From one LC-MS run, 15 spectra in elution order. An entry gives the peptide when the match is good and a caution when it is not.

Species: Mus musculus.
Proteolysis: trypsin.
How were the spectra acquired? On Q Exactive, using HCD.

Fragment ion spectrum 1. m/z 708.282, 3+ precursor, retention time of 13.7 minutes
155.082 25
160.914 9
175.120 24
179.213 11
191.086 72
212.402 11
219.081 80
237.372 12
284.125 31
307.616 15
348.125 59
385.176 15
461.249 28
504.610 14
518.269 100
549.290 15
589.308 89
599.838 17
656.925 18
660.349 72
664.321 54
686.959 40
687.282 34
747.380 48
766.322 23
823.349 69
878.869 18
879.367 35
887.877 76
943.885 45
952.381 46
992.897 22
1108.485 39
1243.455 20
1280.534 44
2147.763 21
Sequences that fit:
  M(+15.99)AEEGGGGHGDGGSC(+57.02)SAAGSAQR selected as M+1 - 99%
Elemental formula: C78H124N30O36S2
Theoretical neutral mass: 2120.8236 Da
Annotation:
- 175.120: y1
- 461.249: y4
- 518.269: y5
- 589.308: y6
- 660.349: y7
- 747.380: y8
- 1108.485: y12
- 1280.534: y14
- 766.322: y17++
- 823.349: y19++
- 887.877: y20++
- 952.381: y21++
- 219.081: b2
- 348.125: b3
- 878.869: y20-H2O++
- 943.885: y21-NH3++
- 155.082: b2-CH4SO
- 284.125: b3-CH4SO
- 191.086: a2
- 879.367: y20-H2O++ 13C

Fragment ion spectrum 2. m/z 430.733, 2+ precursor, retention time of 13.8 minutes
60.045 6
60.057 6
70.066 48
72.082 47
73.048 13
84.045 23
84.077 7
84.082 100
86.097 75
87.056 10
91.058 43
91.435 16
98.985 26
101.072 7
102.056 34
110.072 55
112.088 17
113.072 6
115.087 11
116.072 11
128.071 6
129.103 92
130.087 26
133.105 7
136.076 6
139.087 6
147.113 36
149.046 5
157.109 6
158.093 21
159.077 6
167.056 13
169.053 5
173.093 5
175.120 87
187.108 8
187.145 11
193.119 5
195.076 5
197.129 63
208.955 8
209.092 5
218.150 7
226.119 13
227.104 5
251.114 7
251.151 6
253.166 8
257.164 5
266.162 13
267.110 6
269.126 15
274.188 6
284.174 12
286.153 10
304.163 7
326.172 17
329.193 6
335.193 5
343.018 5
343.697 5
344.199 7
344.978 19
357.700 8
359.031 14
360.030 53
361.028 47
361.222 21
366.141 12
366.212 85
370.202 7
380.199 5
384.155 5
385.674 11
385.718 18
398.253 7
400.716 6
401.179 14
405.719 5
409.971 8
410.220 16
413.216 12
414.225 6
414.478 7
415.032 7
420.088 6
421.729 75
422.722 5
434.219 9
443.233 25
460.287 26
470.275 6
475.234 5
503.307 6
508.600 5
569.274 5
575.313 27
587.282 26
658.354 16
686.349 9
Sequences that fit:
  ERDVSVR - 99%
Elemental formula: C34H61N13O13
Theoretical neutral mass: 859.4512 Da
Annotation:
- 175.120: y1
- 274.188: y2
- 361.222: y3
- 460.287: y4
- 575.313: y5
- 366.212: y6++
- 286.153: b2
- 401.179: b3
- 587.282: b5
- 686.349: b6
- 157.109: y1-H2O
- 158.093: y1-NH3
- 257.164: y2-NH3
- 357.700: y6-NH3++
- 269.126: b2-NH3
- 384.155: b3-NH3
- 569.274: b5-H2O
- 102.056: a1
- 658.354: a6
- 421.729: parent-H2O++
- 60.045: imm S
- 72.082: imm V
- 84.045: imm E-H2O
- 112.088: imm R-NH3

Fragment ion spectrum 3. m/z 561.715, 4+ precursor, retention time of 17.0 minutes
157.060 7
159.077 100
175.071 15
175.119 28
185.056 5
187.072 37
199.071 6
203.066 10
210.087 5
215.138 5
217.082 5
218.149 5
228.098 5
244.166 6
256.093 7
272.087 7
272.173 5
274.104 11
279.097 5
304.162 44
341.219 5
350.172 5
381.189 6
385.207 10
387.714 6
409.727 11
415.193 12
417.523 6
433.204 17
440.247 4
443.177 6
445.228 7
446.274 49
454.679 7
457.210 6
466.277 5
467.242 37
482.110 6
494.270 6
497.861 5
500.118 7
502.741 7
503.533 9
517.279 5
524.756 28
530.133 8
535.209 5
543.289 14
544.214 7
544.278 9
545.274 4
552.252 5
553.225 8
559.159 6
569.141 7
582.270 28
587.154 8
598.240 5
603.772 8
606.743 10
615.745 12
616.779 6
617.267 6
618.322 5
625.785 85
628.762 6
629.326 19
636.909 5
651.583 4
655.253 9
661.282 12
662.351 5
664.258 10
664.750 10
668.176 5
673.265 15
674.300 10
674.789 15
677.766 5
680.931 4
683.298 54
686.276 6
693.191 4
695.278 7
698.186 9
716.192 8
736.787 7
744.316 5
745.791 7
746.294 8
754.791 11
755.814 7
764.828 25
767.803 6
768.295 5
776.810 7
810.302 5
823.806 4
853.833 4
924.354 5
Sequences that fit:
  DASSDSEYDSDDDRTKEER plus an aluminium ion in place of three protons (+23.958 Da), site not determined - 90%
Annotation:
- 175.119: y1
- 304.162: y2
- 433.204: y3
- 662.351: y5
- 409.727: y6++
- 467.242: y7++
- 524.756: y8++
- 350.172: y8+++
- 582.270: y9++
- 625.785: y10++
- 417.523: y10+++
- 683.298: y11++
- 764.828: y12++
- 187.072: b2
- 274.104: b3
- 500.118: b5
- 587.154: b6
- 716.192: b7
- 415.193: y3-H2O
- 543.289: y4-H2O
- 544.278: y4-NH3
- 616.779: y10-H2O++
- 617.267: y10-NH3++
- 674.300: y11-H2O++
- 674.789: y11-NH3++
- 256.093: b3-H2O
- 482.110: b5-H2O
- 569.141: b6-H2O
- 698.186: b7-H2O
- 159.077: a2
- 559.159: a6
- 157.060: internal SS-H2O
- 175.071: internal SS
- 185.056: internal DS-H2O
- 199.071: internal SE-H2O
- 203.066: internal DS
- 217.082: internal SE
- 279.097: internal YD

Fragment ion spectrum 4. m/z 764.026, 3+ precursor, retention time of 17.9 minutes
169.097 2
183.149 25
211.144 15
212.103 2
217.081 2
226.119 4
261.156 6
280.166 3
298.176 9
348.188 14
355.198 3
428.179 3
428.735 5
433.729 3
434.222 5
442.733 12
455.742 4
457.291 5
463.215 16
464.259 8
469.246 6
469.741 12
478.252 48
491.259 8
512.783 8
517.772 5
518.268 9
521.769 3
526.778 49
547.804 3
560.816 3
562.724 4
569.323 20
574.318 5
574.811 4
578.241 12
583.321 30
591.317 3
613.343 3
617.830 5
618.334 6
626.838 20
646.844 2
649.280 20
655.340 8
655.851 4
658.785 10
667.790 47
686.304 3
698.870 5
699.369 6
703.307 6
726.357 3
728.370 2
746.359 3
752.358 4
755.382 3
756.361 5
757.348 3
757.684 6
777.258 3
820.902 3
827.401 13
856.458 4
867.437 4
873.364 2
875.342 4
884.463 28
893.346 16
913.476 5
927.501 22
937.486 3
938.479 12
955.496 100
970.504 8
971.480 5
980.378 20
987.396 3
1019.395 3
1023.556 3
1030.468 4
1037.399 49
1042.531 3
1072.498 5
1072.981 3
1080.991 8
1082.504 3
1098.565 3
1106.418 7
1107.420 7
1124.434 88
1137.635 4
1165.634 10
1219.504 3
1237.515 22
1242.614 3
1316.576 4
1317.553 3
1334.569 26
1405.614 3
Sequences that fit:
  KTARPNSEAPLSGSEDADDSNK selected as M+1 - 99%
Elemental formula: C91H149N29O40
Theoretical neutral mass: 2288.0517 Da
Annotation:
- 261.156: y2
- 348.188: y3
- 463.215: y4
- 578.241: y5
- 649.280: y6
- 893.346: y8
- 980.378: y9
- 1037.399: y10
- 1124.434: y11
- 562.724: y11++
- 1237.515: y12
- 1334.569: y13
- 667.790: y13++
- 1405.614: y14
- 703.307: y14++
- 1030.468: y20++
- 1080.991: y21++
- 457.291: b4
- 884.463: b8
- 442.733: b8++
- 955.496: b9
- 478.252: b9++
- 526.778: b10++
- 1165.634: b11
- 583.321: b11++
- 626.838: b12++
- 655.340: b13++
- 698.870: b14++
- 820.902: b16++
- 875.342: y8-H2O
- 1019.395: y10-H2O
- 1106.418: y11-H2O
- 1107.420: y11-NH3
- 1219.504: y12-H2O
- 1316.576: y13-H2O
- 1317.553: y13-NH3
- 658.785: y13-H2O++
- 867.437: b8-NH3
- 433.729: b8-H2O++
- 434.222: b8-NH3++
- 937.486: b9-H2O
- 938.479: b9-NH3
- 469.246: b9-H2O++
- 469.741: b9-NH3++
- 517.772: b10-H2O++
- 518.268: b10-NH3++
- 574.318: b11-H2O++
- 574.811: b11-NH3++
- 617.830: b12-H2O++
- 618.334: b12-NH3++
- 646.844: b13-NH3++
- 856.458: a8
- 927.501: a9
- 1137.635: a11
- 757.684: parent-H2O+++
- 169.097: internal AP
- 183.149: internal PL-CO
- 211.144: internal PL
- 212.103: internal PN
- 217.081: internal SE
- 280.166: internal PLS-H2O
- 298.176: internal PLS
- 355.198: internal PLSG
- 428.179: internal PNSE
- 699.369: b14++ 13C

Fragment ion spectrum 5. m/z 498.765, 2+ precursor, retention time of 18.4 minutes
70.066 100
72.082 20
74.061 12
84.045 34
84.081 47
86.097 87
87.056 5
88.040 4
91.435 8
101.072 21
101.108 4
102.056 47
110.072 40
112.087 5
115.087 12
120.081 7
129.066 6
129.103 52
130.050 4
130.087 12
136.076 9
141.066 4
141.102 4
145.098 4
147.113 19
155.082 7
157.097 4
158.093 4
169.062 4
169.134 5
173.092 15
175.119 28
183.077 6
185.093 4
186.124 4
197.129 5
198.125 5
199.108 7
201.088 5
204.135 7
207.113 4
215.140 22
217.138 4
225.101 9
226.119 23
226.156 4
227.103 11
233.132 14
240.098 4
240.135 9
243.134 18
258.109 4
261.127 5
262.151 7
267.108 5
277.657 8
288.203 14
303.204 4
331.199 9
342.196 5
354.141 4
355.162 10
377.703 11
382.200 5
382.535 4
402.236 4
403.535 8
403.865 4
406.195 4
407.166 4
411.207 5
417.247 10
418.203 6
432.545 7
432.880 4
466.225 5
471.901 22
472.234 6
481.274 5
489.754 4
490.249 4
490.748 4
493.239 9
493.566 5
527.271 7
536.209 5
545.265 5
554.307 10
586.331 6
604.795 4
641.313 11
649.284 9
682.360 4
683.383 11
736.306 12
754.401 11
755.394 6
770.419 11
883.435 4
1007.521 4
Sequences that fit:
  LELNQHSR - 80%
Annotation:
- 175.119: y1
- 262.151: y2
- 527.271: y4
- 641.313: y5
- 754.401: y6
- 377.703: y6++
- 883.435: y7
- 243.134: b2
- 158.093: y1-NH3
- 215.140: a2
- 490.249: parent-NH3++
- 84.045: imm E-H2O
- 86.097: imm L/I
- 87.056: imm N
- 101.072: imm Q
- 102.056: imm E
- 110.072: imm H
- 112.087: imm R-NH3
- 490.748: parent-NH3++ 13C

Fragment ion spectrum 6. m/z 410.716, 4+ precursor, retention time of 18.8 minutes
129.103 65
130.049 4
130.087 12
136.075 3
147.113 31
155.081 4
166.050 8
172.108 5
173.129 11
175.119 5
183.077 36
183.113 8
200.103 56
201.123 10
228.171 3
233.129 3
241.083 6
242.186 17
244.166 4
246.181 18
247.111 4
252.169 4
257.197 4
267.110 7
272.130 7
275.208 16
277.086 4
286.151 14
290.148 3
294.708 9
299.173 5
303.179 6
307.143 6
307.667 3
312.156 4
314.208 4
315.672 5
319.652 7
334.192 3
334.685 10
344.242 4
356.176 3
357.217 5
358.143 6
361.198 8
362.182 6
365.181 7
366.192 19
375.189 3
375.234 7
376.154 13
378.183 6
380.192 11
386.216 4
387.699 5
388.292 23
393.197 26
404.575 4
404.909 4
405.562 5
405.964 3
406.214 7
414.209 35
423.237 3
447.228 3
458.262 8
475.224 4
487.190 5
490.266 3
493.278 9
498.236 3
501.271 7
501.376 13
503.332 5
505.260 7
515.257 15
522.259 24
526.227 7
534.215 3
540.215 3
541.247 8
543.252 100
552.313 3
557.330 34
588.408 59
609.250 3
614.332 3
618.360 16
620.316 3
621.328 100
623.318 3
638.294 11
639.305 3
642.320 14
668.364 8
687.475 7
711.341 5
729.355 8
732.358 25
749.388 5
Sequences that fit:
  HEIIHSGVKPYAC(+57.02)K selected as M+1 - 99%
Elemental formula: C73H115N21O20S
Theoretical neutral mass: 1637.8348 Da
Annotation:
- 147.113: y1
- 307.143: y2
- 378.183: y3
- 541.247: y4
- 638.294: y5
- 319.652: y5++
- 505.260: y9++
- 267.110: b2
- 380.192: b3
- 493.278: b4
- 315.672: b5++
- 387.699: b7++
- 129.103: y1-H2O
- 130.087: y1-NH3
- 375.189: y6-NH3++
- 621.328: y11-H2O++
- 362.182: b3-H2O
- 405.964: parent-H2O++++
- 406.214: parent-NH3++++
- 136.075: imm Y

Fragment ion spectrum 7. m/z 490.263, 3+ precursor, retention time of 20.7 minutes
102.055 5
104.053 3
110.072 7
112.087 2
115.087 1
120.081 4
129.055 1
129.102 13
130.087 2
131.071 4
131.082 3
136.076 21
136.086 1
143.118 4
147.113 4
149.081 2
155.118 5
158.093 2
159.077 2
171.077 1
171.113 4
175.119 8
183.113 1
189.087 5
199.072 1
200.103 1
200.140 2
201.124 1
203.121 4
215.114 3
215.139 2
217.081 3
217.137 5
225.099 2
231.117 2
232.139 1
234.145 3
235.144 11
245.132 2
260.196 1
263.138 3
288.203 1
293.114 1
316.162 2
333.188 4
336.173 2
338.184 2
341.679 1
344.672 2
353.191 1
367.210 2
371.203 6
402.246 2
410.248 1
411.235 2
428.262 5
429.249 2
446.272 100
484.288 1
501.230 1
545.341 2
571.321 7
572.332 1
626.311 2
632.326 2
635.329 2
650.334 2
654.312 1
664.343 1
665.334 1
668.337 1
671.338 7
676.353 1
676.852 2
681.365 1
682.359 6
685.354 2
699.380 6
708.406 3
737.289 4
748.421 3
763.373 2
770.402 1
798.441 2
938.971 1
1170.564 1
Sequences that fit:
  VAKENEVQSLHSK - 99%
Elemental formula: C62H105N19O22
Theoretical neutral mass: 1467.7682 Da
Annotation:
- 147.113: y1
- 234.145: y2
- 371.203: y3
- 484.288: y4
- 571.321: y5
- 699.380: y6
- 798.441: y7
- 1170.564: y10
- 685.354: y12++
- 171.113: b2
- 671.338: b6
- 336.173: b6++
- 770.402: b7
- 129.102: y1-H2O
- 130.087: y1-NH3
- 353.191: y3-H2O
- 681.365: y6-H2O
- 682.359: y6-NH3
- 341.679: y6-NH3++
- 676.353: y12-H2O++
- 676.852: y12-NH3++
- 263.138: b5-NH3++
- 654.312: b6-NH3
- 143.118: a2
- 338.184: internal SLH
- 501.230: internal KENE
- 102.055: imm E
- 110.072: imm H

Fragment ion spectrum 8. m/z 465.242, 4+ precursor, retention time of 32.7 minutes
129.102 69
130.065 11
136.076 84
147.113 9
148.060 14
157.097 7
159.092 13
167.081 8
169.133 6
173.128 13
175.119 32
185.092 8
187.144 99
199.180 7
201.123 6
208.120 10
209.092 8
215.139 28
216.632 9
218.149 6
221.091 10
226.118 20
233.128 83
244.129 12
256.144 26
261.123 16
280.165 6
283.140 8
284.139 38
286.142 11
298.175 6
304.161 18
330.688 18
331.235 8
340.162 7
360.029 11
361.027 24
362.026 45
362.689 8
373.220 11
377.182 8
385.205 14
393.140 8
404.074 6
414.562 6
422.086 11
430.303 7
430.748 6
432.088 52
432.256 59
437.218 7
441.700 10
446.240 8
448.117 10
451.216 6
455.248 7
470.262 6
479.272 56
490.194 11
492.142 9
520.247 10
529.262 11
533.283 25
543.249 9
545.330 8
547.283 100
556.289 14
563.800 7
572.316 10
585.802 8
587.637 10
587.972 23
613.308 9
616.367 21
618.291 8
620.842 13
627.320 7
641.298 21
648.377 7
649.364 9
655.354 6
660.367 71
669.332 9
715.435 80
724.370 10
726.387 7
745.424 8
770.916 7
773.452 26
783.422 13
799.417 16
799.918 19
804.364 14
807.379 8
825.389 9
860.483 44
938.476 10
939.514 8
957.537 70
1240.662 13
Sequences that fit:
  PYGGDKPWPSLLDKER - 99%
Elemental formula: C85H128N22O25
Theoretical neutral mass: 1856.9421 Da
Annotation:
- 175.119: y1
- 304.161: y2
- 432.256: y3
- 216.632: y3++
- 547.283: y4
- 660.367: y5
- 330.688: y5++
- 773.452: y6
- 860.483: y7
- 430.748: y7++
- 957.537: y8
- 479.272: y8++
- 572.316: y9++
- 1240.662: y10
- 620.842: y10++
- 770.916: y13++
- 799.417: y14++
- 533.283: y14+++
- 587.637: y15+++
- 261.123: b2
- 490.194: b5
- 618.291: b6
- 451.216: b8++
- 543.249: b10++
- 208.120: y3-NH3++
- 939.514: y8-H2O
- 470.262: y8-H2O++
- 563.800: y9-NH3++
- 233.128: a2
- 157.097: internal PS-CO
- 167.081: internal PS-H2O
- 173.128: internal SL-CO
- 185.092: internal PS
- 201.123: internal SL
- 221.091: internal YG
- 244.129: internal DK
- 256.144: internal PW-CO
- 280.165: internal PSL-H2O
- 284.139: internal PW
- 298.175: internal PSL
- 393.140: internal YGGD
- 136.076: imm Y
- 159.092: imm W
- 799.918: y14++ 13C

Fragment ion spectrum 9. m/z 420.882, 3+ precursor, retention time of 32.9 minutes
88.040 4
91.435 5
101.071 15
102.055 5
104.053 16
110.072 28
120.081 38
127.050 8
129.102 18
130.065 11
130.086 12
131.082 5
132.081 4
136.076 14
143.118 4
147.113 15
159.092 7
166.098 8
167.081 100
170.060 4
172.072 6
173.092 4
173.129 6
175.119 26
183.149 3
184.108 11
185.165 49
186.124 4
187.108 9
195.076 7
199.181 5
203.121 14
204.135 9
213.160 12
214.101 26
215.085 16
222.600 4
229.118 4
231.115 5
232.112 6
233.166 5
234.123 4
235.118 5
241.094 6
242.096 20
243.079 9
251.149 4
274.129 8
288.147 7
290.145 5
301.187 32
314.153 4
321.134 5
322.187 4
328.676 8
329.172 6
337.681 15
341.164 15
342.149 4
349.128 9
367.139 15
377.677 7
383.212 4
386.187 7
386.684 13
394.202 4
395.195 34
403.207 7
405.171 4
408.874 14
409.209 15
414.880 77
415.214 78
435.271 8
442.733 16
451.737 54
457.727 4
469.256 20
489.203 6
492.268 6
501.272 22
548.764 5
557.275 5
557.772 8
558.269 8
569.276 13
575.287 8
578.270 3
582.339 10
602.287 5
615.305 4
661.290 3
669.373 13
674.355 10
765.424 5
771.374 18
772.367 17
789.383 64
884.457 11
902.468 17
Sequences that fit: no confident match

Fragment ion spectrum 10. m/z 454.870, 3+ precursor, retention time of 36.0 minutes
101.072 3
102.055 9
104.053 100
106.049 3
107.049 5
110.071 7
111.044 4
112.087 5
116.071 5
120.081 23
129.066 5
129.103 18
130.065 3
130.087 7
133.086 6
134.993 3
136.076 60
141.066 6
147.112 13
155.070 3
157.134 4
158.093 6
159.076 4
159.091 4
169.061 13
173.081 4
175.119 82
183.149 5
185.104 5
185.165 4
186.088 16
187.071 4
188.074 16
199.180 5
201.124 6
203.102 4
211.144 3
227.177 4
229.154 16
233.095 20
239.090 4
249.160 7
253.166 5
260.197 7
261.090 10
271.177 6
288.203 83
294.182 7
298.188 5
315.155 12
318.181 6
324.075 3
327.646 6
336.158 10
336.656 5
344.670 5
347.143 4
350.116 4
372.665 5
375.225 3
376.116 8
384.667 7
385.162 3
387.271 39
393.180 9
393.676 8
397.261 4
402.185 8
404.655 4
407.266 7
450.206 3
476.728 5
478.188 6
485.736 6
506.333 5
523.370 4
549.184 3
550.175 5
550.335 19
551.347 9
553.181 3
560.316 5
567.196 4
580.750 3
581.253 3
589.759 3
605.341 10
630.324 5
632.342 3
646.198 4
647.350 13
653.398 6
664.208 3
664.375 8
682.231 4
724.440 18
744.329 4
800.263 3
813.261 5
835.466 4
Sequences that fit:
  MEDALDNYVIR with an aluminium ion in place of three protons (+23.958 Da); the site is not settled - 90%
Annotation:
- 175.119: y1
- 288.203: y2
- 387.271: y3
- 550.335: y4
- 664.375: y5
- 402.185: y6++
- 261.090: b2
- 376.116: b3
- 813.261: b7
- 158.093: y1-NH3
- 271.177: y2-NH3
- 647.350: y5-NH3
- 393.180: y6-H2O++
- 485.736: y8-NH3++
- 233.095: a2
- 159.076: internal DA-CO
- 187.071: internal DA
- 102.055: imm E
- 104.053: imm M
- 112.087: imm R-NH3
- 136.076: imm Y

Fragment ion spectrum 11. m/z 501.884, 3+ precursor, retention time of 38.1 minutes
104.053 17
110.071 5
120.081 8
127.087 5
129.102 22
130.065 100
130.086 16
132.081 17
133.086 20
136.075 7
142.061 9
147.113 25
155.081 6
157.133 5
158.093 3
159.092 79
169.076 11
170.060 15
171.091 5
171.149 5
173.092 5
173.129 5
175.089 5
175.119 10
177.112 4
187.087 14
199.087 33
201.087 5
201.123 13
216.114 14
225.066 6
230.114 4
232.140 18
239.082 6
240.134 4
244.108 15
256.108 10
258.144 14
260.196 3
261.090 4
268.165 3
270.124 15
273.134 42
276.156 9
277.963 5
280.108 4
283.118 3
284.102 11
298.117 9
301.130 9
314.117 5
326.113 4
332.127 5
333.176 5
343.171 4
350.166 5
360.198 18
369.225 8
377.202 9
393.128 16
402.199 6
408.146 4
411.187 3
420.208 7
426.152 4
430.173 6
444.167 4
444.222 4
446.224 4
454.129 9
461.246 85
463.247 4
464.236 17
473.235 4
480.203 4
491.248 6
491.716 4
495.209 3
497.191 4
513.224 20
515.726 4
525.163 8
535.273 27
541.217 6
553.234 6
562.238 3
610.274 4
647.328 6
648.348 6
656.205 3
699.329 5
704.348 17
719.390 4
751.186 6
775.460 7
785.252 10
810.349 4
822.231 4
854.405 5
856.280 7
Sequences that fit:
  NWEAMEALASTEK, carrying an aluminium ion in place of three protons (+23.958 Da) at an undetermined site - 90%
Annotation:
- 147.113: y1
- 276.156: y2
- 377.202: y3
- 464.236: y4
- 535.273: y5
- 648.348: y6
- 719.390: y7
- 360.198: y7++
- 301.130: b2
- 454.129: b3
- 525.163: b4
- 656.205: b5
- 785.252: b6
- 856.280: b7
- 129.102: y1-H2O
- 130.086: y1-NH3
- 258.144: y2-H2O
- 446.224: y4-H2O
- 283.118: b2-H2O
- 284.102: b2-NH3
- 273.134: a2
- 314.117: internal AME-H2O
- 332.127: internal AME
- 104.053: imm M
- 159.092: imm W

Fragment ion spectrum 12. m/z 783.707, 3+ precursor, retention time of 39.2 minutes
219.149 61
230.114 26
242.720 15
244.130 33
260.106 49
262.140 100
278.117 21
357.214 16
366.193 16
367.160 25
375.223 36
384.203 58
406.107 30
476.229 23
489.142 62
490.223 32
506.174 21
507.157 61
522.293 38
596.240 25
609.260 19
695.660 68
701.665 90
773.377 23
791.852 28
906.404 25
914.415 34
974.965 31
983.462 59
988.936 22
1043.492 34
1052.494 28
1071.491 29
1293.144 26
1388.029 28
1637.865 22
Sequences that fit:
  FVHSENQHLVSPEALDFLDK plus an aluminium ion in place of three protons (+23.958 Da), site not determined - 40%
Annotation:
- 262.140: y2
- 375.223: y3
- 522.293: y4
- 1071.491: y9
- 983.462: y17++
- 701.665: y18+++
- 384.203: b3
- 490.223: b8++
- 914.415: b16++
- 244.130: y2-H2O
- 357.214: y3-H2O
- 366.193: b3-H2O
- 791.852: b14-NH3++
- 219.149: a2

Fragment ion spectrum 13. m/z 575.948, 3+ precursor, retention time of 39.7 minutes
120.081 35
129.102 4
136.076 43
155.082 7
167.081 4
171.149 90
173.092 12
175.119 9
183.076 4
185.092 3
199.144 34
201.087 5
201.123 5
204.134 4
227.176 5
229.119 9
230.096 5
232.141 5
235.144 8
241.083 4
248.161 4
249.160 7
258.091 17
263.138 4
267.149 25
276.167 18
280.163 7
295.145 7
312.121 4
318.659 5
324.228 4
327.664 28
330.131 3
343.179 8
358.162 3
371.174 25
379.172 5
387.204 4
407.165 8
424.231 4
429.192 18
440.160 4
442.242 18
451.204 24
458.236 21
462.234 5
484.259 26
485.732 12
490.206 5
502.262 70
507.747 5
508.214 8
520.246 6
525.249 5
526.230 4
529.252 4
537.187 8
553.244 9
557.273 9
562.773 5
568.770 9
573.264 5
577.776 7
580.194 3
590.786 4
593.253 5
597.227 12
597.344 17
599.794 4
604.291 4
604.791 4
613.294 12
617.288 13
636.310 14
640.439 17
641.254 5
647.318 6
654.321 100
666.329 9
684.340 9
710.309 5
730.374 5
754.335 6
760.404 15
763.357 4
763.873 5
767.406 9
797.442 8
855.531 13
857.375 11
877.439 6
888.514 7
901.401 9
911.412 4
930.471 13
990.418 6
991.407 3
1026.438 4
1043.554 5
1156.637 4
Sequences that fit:
  VVEEAPSIFLDPETR with an aluminium ion in place of three protons (+23.958 Da); the site is not settled - 90%
Annotation:
- 175.119: y1
- 276.167: y2
- 502.262: y4
- 641.254: y5
- 754.335: y6
- 901.401: y7
- 451.204: y7++
- 507.747: y8++
- 599.794: y10++
- 199.144: b2
- 387.204: y3-H2O
- 312.121: y5-H2O++
- 590.786: y10-H2O++
- 171.149: a2
- 330.131: internal EEA
- 358.162: internal VEE
- 120.081: imm F

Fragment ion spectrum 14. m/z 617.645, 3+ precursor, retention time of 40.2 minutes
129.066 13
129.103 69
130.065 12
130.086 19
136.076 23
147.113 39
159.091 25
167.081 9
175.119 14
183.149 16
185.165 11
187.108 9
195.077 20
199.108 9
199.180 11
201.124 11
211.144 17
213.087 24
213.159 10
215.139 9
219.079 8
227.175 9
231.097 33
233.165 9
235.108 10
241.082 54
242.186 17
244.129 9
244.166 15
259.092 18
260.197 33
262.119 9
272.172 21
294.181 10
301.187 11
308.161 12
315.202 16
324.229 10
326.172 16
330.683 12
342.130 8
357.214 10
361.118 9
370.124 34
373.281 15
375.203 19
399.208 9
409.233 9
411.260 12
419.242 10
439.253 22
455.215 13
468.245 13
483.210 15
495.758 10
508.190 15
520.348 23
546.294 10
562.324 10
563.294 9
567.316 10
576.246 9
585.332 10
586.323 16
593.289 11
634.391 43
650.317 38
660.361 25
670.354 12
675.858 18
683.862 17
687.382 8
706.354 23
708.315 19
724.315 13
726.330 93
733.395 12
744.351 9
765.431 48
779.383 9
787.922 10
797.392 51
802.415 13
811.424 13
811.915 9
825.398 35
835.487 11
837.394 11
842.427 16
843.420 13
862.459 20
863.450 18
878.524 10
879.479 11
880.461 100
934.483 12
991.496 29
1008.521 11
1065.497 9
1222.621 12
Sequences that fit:
  EEELKDVQN(+0.98)MNFLLK - 99%
Elemental formula: C81H131N19O28S
Theoretical neutral mass: 1849.9132 Da
Annotation:
- 147.113: y1
- 260.197: y2
- 373.281: y3
- 520.348: y4
- 634.391: y5
- 765.431: y6
- 880.461: y7
- 1008.521: y8
- 1222.621: y10
- 675.858: y11++
- 259.092: b2
- 843.420: b7
- 129.103: y1-H2O
- 130.086: y1-NH3
- 242.186: y2-H2O
- 991.496: y8-NH3
- 787.922: y13-H2O++
- 241.082: b2-H2O
- 370.124: b3-H2O
- 483.210: b4-H2O
- 726.330: b6-H2O
- 825.398: b7-H2O
- 231.097: a2
- 357.214: internal LKD
- 361.118: internal N(+0.98)MN
- 375.203: internal NFL

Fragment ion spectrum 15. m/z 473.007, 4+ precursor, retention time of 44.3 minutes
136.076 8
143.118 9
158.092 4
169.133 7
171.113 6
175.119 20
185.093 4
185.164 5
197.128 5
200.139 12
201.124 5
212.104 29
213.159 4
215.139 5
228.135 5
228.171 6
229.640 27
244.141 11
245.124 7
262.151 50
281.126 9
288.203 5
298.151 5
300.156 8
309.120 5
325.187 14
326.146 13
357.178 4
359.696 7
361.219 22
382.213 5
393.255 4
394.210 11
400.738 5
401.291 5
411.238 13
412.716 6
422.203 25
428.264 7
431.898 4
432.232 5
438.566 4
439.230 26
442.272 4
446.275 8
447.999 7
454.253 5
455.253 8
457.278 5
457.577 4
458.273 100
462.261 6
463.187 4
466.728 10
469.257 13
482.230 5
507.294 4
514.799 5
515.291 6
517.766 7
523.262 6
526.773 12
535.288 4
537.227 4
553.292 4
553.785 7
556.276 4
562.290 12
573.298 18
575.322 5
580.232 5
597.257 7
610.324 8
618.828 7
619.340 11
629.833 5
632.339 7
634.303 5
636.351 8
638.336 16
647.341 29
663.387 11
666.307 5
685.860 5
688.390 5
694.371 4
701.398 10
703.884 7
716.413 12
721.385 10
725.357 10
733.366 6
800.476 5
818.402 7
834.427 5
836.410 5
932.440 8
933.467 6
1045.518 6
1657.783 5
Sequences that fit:
  GGPNIITLADIVKDPVSR with an aluminium ion in place of three protons (+23.958 Da); the site is not settled - 90%
Annotation:
- 175.119: y1
- 262.151: y2
- 361.219: y3
- 458.273: y4
- 229.640: y4++
- 573.298: y5
- 701.398: y6
- 400.738: y7++
- 457.278: y8++
- 526.773: y9++
- 562.290: y10++
- 618.828: y11++
- 212.104: b3
- 326.146: b4
- 439.230: b5
- 158.092: y1-NH3
- 244.141: y2-H2O
- 245.124: y2-NH3
- 556.276: y5-NH3
- 517.766: y9-H2O++
- 553.292: y10-H2O++
- 610.324: y11-NH3++
- 309.120: b4-NH3
- 422.203: b5-NH3
- 535.288: b6-NH3
- 298.151: a4
- 411.238: a5
- 169.133: internal PV-CO
- 185.164: internal IV-CO
- 197.128: internal PV
- 200.139: internal NI-CO
- 213.159: internal IV
- 215.139: internal IT
- 228.135: internal NI
- 228.171: internal VK
- 325.187: internal PNI